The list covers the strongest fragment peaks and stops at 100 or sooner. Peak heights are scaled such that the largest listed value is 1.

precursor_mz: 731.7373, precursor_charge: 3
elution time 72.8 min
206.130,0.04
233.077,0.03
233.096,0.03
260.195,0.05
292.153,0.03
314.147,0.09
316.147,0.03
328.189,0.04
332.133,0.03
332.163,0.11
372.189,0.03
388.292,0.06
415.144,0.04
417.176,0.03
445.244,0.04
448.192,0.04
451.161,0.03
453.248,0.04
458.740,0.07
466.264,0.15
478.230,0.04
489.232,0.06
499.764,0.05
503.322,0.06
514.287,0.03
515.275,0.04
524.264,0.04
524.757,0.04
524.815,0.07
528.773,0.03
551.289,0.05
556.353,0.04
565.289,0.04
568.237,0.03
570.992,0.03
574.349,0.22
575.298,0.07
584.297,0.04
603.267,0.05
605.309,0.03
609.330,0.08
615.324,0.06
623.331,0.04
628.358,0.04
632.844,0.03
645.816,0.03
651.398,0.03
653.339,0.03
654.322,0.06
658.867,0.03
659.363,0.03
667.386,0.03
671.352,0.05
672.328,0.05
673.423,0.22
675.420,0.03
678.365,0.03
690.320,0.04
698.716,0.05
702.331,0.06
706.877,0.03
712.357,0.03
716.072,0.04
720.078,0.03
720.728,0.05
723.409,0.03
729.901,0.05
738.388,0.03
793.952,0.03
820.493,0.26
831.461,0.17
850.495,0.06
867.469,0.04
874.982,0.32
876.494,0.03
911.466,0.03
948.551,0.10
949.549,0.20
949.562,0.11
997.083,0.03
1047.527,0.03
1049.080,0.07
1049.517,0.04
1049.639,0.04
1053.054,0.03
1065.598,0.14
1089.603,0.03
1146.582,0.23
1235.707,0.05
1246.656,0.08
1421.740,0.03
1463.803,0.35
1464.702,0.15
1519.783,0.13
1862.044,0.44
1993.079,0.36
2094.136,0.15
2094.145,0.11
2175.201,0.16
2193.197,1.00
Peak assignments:
| m/z | ion |
|---|---|
| 260.195 | y(2) |
| 314.147 | b(3)-H2O |
| 332.163 | b(3) |
| 388.292 | y(3) |
| 445.244 | b(4) |
| 466.264 | y(8)-NH3^2 |
| 503.322 | y(4) |
| 524.264 | b(10)^2 |
| 556.353 | y(5)-H2O |
| 565.289 | b(11)-NH3^2 |
| 574.349 | y(5) |
| 623.331 | b(12)^2 |
| 673.423 | y(6) |
| 678.365 | b(13)-H2O^2 |
| 698.716 | y(19)^3 |
| 793.952 | y(14)-H2O^2 |
| 820.493 | y(7) |
| 831.461 | y(15)^2 |
| 874.982 | y(16)^2 |
| 948.551 | y(8) |
| 949.562 | y(8) iso1 |
| 1047.527 | b(10) |
| 1146.582 | b(11) |
| 1862.044 | y(17) |
| 1993.079 | y(18) |
| 2094.136 | y(19) |
| 2193.197 | prec |
Match: VTMLSGDKTNVVQFVADKLK
Estimated probability: 99%
PTMs: none; Cleavages seen: 14 of 19; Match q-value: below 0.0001; Neutral mass: 2192.190 Da

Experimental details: organism=Flavobacterium johnsoniae. The sample was digested using trypsin. Measured on timsTOF Pro.